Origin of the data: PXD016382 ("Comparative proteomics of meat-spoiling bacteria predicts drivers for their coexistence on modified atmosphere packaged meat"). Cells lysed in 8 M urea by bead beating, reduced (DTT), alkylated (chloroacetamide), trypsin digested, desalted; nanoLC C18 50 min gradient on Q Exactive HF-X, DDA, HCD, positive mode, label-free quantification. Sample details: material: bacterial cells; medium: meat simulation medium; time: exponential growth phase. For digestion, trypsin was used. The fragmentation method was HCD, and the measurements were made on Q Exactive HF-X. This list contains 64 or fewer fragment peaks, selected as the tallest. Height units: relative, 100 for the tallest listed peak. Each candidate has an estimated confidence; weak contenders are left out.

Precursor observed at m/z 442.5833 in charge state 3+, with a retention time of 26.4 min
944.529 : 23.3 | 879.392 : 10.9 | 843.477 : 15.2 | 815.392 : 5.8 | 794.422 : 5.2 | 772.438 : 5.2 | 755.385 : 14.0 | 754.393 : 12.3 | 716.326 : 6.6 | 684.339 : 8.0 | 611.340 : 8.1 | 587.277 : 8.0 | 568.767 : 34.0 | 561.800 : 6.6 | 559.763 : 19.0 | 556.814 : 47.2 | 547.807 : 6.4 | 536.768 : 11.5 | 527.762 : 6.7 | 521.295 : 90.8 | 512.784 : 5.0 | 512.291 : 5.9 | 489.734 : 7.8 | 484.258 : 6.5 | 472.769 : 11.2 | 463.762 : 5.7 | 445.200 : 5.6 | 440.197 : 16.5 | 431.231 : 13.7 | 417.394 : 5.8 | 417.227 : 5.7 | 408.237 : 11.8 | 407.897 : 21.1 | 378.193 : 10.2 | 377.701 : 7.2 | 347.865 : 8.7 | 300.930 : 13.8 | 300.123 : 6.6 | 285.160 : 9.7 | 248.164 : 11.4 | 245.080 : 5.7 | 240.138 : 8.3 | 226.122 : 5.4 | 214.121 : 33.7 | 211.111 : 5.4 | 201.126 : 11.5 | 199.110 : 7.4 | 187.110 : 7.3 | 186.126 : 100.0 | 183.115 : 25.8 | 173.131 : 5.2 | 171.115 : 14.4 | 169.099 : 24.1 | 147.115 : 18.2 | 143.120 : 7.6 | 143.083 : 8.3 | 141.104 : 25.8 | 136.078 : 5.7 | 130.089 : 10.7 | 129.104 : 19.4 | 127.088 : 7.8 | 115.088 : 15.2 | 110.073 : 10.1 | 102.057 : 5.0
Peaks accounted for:
  186.126 a2
  521.295 y10++
  556.814 y11++
  214.121 b2
  183.115 int. VT-H2O
  141.104 int. AP-CO
  169.099 int. AP
  944.529 y9
  129.104 y1-H2O
  147.115 y1
  843.477 y8
  171.115 int. VA
  201.126 int. VT
  248.164 y2
  472.769 y9++
  130.089 y1-NH3
  285.160 b3
  347.865 y10+++
  143.120 int. VA-CO
  199.110 int. PT
  547.807 y11-H2O++
  512.291 y10-H2O++
  463.762 y9-H2O++
  173.131 int. VT-CO
  772.438 y7
  512.784 y10-NH3++
Top hit: NVAPTADRPGVTK - 99%
Calculated mass: 1324.7099 Da | Precursor error: +13.7 ppm | Explained intensity: 60% | Bonds covered: 7 of 12 | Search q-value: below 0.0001 | Measured neutral mass: 1324.728 Da | Stretches of unproven order: N1-V2, D7-V11